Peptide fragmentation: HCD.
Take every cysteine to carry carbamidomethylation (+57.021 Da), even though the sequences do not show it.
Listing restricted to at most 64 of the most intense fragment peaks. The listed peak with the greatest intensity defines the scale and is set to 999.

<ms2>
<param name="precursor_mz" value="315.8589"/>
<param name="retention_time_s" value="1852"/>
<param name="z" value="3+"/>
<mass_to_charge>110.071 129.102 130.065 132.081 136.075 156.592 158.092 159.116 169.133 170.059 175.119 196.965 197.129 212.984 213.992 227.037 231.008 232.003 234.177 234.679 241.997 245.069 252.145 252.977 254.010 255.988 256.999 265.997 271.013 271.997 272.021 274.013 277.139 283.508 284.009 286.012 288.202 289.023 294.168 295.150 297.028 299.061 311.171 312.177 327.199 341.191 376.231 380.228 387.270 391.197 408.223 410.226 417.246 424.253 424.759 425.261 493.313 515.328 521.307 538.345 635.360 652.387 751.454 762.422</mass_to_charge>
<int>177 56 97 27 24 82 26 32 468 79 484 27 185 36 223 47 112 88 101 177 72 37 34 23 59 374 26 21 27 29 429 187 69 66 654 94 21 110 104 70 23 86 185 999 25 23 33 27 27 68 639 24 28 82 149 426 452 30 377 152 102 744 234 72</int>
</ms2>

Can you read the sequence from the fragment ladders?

The precursor appears at m/z 315.8589 with charge 3+; its neutral mass is 944.555 Da.

Reading the y ions from the C-terminus, with water plus a proton (19.018) as the start:
y1 175.119: +156.101 = R
y2 312.177: +137.058 = H
y3 425.261: +113.084 = L/I
y4 538.345: +113.084 = L/I
y5 652.387: +114.042 = N
y6 751.454: +99.067 = V
From the end of the y ladder to the whole peptide (MH+): 194.11 = perhaps P + P

The b ions, taken from the N-terminus, build up from a proton (1.007):
b(n) 408.223: +407.216 = an unresolved gap
b(n) 521.307: +113.084 = L/I
Going from the last b ion to the whole peptide (MH+ minus water): 406.24 = an unresolved gap

Combined: [gap 194.11]VNLLHR. These steps give only the mass of each gap. I and L are not distinguished.

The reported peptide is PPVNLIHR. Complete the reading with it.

Gap 194.11 -> PP (194.106)
Peptide mass: 944.556 Da (calculated).

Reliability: 0.99
Ion assignments:
110.071	Imm-H
156.592	y2 2+
158.092	y1-NH3
169.133	internal-PV-CO
175.119	y1
197.129	internal-PV
283.508	y7 3+
294.168	y2-H2O
295.150	y2-NH3
311.171	internal-PVN
312.177	y2
327.199	internal-VNL
376.231	y6 2+
380.228	a4
391.197	b4-NH3
408.223	b4
424.253	internal-PVNL
424.759	y7 2+
425.261	y3
493.313	a5
521.307	b5
538.345	y4
635.360	y5-NH3
652.387	y5
751.454	y6